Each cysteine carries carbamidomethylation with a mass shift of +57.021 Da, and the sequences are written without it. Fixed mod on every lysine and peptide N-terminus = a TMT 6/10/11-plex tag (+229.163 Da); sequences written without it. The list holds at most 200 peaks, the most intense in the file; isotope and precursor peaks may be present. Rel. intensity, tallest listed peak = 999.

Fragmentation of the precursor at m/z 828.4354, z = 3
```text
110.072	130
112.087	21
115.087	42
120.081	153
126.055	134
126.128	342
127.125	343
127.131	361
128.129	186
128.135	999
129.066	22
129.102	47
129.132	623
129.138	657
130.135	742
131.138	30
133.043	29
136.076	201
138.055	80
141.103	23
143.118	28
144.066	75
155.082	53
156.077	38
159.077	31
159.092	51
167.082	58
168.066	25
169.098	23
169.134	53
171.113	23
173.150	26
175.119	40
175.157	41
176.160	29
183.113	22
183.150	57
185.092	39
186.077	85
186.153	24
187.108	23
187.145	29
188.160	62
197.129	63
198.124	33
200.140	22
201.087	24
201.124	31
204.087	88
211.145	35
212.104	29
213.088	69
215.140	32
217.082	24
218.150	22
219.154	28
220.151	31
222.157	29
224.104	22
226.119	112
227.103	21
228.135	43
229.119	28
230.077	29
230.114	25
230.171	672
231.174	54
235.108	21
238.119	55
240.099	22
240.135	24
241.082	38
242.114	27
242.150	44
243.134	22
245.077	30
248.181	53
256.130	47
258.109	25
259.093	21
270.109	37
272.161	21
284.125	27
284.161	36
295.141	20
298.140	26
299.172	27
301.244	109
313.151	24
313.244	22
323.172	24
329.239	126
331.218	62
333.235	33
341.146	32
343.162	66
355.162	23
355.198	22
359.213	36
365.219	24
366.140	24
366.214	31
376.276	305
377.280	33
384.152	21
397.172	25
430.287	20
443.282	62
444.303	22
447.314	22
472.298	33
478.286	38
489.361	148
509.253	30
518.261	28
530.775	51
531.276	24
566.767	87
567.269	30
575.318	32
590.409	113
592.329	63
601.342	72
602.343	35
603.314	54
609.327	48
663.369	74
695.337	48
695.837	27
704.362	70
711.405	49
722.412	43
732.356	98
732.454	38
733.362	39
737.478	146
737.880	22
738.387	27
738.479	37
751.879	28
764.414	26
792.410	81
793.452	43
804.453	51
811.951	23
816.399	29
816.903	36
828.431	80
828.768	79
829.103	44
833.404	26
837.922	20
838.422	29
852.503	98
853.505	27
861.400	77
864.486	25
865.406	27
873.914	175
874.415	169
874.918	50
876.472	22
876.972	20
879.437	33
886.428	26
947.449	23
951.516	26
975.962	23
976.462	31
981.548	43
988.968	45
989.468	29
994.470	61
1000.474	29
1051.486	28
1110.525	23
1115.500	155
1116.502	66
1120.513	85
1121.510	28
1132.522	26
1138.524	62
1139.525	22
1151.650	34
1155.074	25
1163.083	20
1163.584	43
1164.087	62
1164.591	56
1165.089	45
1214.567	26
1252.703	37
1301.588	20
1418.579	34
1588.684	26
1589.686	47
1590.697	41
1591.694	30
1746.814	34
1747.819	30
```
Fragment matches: 376.28 [y1+] | 489.36 [y2+] | 590.41 [y3+] | 737.48 [y4+] | 852.50 [y5+] | 981.55 [y6+] | 1151.65 [y8+] | 1252.70 [y9+] | 811.95 [y12++] | 876.47 [y13++] | 329.24 [b1+] | 443.28 [b2+] | 603.31 [b3+] | 732.36 [b4+] | 861.40 [b5+] | 509.25 [b6++] | 1132.52 [b7+] | 566.77 [b7++] | 695.34 [b10++] | 751.88 [b11++] | 816.40 [b12++] | 1746.81 [b13+] | 873.91 [b13++] | 947.45 [b14++] | 1000.47 [b6-NH3+] | 1115.50 [b7-NH3+] | 1214.57 [b8-NH3+] | 865.41 [b13-NH3++] | 988.97 [b15-H2O++] | 301.24 [a1+] | 575.32 [a3+] | 704.36 [a4+] | 833.40 [a5+] | 828.43 [prec+++] | 272.16 [internal TGL] | 112.09 [immonium R-NH3] | 120.08 [immonium F] | 133.04 [immonium C(cam)] | 230.17 [intact tag] | 126.13 [tag reporter] | 127.13 [tag reporter] | 127.13 [tag reporter] | 128.13 [tag reporter] | 128.14 [tag reporter] | 129.13 [tag reporter] | 129.14 [tag reporter] | 130.14 [tag reporter] | 131.14 [tag reporter] | 231.17 [intact tag 13C] | 377.28 [y1+ 13C] | 567.27 [b7++ 13C] | 695.84 [b10++ 13C] | 733.36 [b4+ 13C] | 738.48 [y4+ 13C] | 816.90 [b12++ 13C] | 828.77 [prec+++ 13C] | 829.10 [prec+++ 13C2] | 853.51 [y5+ 13C] | 874.42 [b13++ 13C] | 874.92 [b13++ 13C2] | 876.97 [y13++ 13C] | 989.47 [b15-H2O++ 13C] | 1116.50 [b7-NH3+ 13C] | 1747.82 [b13+ 13C]
Assignment: VNCEERN[+0.9840]VTGLEN[+0.9840]FTLK [99%]
Formula: C101[13C]8H177N25[15N]2O36S | Calculated monoisotopic mass: 2482.2779 Da | Mass error: +2.6 ppm | From protein: Thioredoxin domain-containing protein 15 (Txndc15, Q6P6J9) | Species: Mus musculus | Order not fixed by the main ion series: none

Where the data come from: The biological material was derived from Mus musculus. Recorded for this sample: strain: C57BL/6J; material: pancreatic islets.